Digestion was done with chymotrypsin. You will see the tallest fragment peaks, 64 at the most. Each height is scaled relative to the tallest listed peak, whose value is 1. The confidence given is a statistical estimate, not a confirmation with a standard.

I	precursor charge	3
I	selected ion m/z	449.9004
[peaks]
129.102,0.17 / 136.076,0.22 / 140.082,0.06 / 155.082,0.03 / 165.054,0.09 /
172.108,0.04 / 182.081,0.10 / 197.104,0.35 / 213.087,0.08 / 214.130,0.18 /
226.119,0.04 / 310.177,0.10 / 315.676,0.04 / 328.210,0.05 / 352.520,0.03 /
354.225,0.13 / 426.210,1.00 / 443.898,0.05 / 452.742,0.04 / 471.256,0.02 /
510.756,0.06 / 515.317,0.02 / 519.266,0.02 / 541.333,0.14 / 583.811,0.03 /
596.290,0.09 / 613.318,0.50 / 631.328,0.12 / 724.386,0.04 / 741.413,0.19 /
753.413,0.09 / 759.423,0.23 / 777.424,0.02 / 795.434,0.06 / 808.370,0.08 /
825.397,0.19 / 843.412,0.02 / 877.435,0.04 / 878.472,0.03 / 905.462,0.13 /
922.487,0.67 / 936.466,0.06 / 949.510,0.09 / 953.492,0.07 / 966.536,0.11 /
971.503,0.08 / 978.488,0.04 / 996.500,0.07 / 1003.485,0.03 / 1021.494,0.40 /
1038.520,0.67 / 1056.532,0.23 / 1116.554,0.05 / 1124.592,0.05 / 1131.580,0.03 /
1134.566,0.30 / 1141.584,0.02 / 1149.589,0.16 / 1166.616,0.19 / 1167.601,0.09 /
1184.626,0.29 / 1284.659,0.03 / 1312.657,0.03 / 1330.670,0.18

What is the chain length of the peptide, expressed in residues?
It has 11 residues.

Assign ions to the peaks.
136.076 [imm Y], 182.081 [y1], 197.104 [b2-17], 213.087 [PD internal], 214.130 [b2], 310.177 [y2], 426.210 [b4], 443.898 [precursor-18^3], 452.742 [y7-18^2], 510.756 [b9-18^2], 519.266 [y8^2], 583.811 [b10^2], 777.424 [b7-18], 795.434 [b7], 905.462 [y7-17], 922.487 [y7], 1021.494 [b9-17], 1038.520 [b9], 1116.554 [y9-18], 1134.566 [y9], 1149.589 [b10-17], 1166.616 [b10]

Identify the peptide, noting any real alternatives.
#1 GRPDGRRQDKY [0.99]

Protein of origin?
Probable phosphoglycerate kinase (pgk-1, P91427), residues 65 to 75.